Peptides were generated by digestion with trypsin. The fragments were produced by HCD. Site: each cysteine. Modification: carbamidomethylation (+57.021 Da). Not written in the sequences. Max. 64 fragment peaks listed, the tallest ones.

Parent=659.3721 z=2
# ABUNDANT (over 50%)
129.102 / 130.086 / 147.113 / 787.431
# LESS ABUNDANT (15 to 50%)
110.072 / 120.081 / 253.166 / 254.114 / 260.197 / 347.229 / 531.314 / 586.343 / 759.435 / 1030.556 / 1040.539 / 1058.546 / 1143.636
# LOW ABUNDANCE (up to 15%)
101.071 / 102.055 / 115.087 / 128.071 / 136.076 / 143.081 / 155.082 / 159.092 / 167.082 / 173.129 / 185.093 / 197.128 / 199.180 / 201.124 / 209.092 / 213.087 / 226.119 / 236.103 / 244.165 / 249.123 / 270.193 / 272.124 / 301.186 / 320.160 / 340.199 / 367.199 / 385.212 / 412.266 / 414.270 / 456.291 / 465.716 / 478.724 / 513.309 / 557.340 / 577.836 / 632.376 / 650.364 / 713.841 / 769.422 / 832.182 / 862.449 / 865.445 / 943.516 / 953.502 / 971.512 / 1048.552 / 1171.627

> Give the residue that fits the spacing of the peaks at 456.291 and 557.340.
They sit 101.049 apart, and that matches threonine (T) (residue mass 101.048).

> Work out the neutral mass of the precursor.
1316.730 Da, where the mass equals 2 times (m/z − 1.00728).

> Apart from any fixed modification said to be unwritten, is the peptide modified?
No reportable modification.

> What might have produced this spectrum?
#1 LRSVTTEPSSLK (99%)

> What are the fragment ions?
- y1, 147.113
- y2, 260.197
- y3, 347.229
- y5, 531.314
- y8, 862.449
- y10, 1048.552
- b2, 270.193
- b4, 456.291
- b5, 557.340
- b7, 787.431
- b9, 971.512
- b10, 1058.546
- b11, 1171.627
- y1-H2O, 129.102
- y1-NH3, 130.086
- y9-H2O, 943.516
- b2-NH3, 253.166
- b3-NH3, 340.199
- b7-H2O, 769.422
- b7-H2O++, 385.212
- b9-H2O, 953.502
- b10-H2O, 1040.539
- a7, 759.435
- a10, 1030.556
- a11, 1143.636
- precursor-H2O++, 650.364
- int. PS-H2O, 167.082
- int. VT-CO, 173.129
- int. PS, 185.093
- int. VT, 201.124
- int. PSS-H2O, 254.114
- int. PSS, 272.124
- E immonium, 102.055

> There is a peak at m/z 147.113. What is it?
What appears at m/z 147.113 is y1, namely the last residue (K), charge 1+.

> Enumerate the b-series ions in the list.
b2, b4, b5, b7, b9, b10 and b11.

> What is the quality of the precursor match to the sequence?
Expected m/z 659.3723; deviation -0.3 ppm.